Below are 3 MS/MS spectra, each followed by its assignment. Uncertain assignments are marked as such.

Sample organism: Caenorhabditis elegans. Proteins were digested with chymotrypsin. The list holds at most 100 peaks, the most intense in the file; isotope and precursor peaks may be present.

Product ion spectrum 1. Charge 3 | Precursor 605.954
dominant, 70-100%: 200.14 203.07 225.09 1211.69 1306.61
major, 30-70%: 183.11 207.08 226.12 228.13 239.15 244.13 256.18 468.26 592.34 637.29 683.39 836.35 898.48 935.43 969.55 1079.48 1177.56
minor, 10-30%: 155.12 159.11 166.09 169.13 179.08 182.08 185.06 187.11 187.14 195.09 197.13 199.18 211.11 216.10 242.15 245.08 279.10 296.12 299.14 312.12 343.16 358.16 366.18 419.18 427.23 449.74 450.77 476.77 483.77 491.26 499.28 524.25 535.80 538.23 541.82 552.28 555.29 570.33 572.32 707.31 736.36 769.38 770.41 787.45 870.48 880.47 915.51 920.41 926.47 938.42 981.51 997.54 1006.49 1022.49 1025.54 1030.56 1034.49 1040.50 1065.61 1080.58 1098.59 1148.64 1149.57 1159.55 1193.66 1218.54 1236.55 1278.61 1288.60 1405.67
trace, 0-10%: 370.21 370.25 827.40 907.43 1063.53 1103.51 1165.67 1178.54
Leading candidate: no reliable match

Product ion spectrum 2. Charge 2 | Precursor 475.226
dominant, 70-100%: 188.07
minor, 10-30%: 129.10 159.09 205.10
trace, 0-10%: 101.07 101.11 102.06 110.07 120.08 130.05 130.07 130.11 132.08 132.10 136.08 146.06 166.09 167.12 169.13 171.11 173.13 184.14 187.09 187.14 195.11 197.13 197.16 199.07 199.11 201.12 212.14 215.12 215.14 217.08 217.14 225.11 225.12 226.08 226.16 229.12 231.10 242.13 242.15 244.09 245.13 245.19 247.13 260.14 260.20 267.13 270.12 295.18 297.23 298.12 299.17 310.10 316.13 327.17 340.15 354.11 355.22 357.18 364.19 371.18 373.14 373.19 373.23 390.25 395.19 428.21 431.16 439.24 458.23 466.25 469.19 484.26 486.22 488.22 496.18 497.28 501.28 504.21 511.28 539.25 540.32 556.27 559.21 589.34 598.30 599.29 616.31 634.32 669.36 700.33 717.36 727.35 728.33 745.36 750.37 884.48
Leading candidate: KMLQDEW
Assignment confidence: 0.90
Not ruled out: none found
Chemical formula: C42H64N10O13S | Cleavages seen: 5 of 6 | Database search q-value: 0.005 | Taxon: Caenorhabditis elegans
Annotation: 101.07 immonium Q, 101.11 a1, 102.06 immonium E, 159.09 immonium W, 187.09 y1-H2O, 205.10 y1, 242.13 b2-H2O, 260.14 b2, 316.13 y2-H2O, 355.22 b3-H2O, 357.18 internal-LQD, 373.14 internal-QDE, 373.19 internal-MLQ, 373.23 b3, 431.16 y3-H2O, 484.26 b4-NH3, 486.22 internal-LQDE, 488.22 internal-MLQD, 501.28 b4, 559.21 y4-H2O, 598.30 b5-H2O, 599.29 b5-NH3, 616.31 b5, 717.36 a6, 727.35 b6-H2O, 728.33 b6-NH3, 745.36 b6

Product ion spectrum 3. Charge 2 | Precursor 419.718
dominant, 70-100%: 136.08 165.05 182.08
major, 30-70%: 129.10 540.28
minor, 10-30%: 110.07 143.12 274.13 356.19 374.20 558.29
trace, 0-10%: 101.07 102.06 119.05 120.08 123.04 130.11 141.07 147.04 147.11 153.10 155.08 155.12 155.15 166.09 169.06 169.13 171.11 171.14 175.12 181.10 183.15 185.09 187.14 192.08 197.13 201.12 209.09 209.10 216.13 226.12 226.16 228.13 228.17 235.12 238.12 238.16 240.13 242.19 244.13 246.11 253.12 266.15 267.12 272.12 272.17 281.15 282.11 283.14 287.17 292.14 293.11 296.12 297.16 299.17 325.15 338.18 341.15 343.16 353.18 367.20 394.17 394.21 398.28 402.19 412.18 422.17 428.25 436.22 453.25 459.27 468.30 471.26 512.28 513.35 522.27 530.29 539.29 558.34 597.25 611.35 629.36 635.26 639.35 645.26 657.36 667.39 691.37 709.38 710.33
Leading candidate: KSASPSVY
Assignment confidence: 0.99
Not ruled out: none found
Chemical formula: C37H59N9O13 | Cleavages seen: 7 of 7 | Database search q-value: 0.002 | Taxon: Caenorhabditis elegans
Annotation: 136.08 immonium Y, 182.08 y1, 216.13 b2, 246.11 internal-SAS, 272.12 internal-SPS, 281.15 y2, 287.17 b3, 343.16 internal-SASP, 356.19 b4-H2O, 374.20 b4, 453.25 b5-H2O, 471.26 b5, 530.29 a6, 540.28 b6-H2O, 558.29 b6, 629.36 a7, 639.35 b7-H2O, 657.36 b7, 710.33 y7